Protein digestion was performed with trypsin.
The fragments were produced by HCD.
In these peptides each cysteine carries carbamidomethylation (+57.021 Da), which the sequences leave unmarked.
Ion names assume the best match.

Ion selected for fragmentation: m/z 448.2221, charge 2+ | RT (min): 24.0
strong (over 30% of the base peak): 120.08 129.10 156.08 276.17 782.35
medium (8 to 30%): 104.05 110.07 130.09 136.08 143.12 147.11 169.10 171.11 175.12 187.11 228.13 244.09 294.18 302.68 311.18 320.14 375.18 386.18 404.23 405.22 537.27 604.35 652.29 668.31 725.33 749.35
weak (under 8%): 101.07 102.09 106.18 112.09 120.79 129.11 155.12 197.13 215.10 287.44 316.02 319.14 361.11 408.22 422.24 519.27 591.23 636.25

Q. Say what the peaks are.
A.
- y1, 147.11
- y2, 294.18
- y3, 422.24
- y4, 537.27
- y5, 668.31
- y6, 725.33
- y7, 782.35
- b2, 171.11
- b3, 228.13
- y1-H2O, 129.10
- y1-NH3, 130.09
- y3-H2O, 404.23
- y3-NH3, 405.22
- a2, 143.12
- imm. Q, 101.07
- imm. M, 104.05
- imm. F, 120.08

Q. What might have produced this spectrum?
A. LGGMDQFK, 0.99

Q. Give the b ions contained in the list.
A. b2 and b3.

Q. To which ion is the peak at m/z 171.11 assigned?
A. At m/z 171.11 the ion is b2, which denotes the first 2 residues (LG), charge 1+.